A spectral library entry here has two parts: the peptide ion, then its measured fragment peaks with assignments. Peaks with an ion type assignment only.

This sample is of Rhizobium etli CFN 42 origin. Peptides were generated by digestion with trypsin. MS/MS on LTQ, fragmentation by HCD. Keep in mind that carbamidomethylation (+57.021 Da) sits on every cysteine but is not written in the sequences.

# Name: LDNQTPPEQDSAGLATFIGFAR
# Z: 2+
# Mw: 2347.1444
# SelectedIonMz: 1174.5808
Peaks
175.119	6 <y1+>
227.103	2 <PE internal>
229.118	3 <b2+>
243.109	6 <NQ internal>
246.157	2 <y2+>
324.156	4 <PPE internal>
326.146	2 <NQT-H2O internal>
343.162	3 <b3+>
344.158	3 <NQT internal>
355.163	1 <PEQ internal>
358.137	2 <DNQ internal>
393.225	1 <y3+>
450.247	10 <y4+>
452.216	4 <PPEQ internal>
459.182	2 <DNQT internal>
470.190	2 <PEQD internal>
471.222	3 <b4+>
554.259	3 <b5-H2O+>
555.241	4 <b5-NH3+>
563.332	4 <y5+>
567.243	8 <PPEQD internal>
572.269	6 <b5+>
654.274	2 <PPEQDS internal>
710.400	5 <y6+>
811.449	7 <y7+>
831.914	2 <y16-NH3++>
840.425	6 <y16++>
867.426	2 <a8+>
879.946	4 <y17-H2O++>
882.485	11 <y8+>
888.952	100 <y17++>
895.411	2 <b8+>
995.571	3 <y9+>
1052.592	13 <y10+>
1123.629	6 <y11+>
1210.662	19 <y12+>
1325.690	13 <y13+>
1436.727	2 <y14-NH3+>
1453.746	9 <y14+>
1582.790	4 <y15+>
1679.842	11 <y16+>
1758.880	2 <y17-H2O+>
1776.896	36 <y17+>
1877.943	2 <y18+>
Certainty: 0.99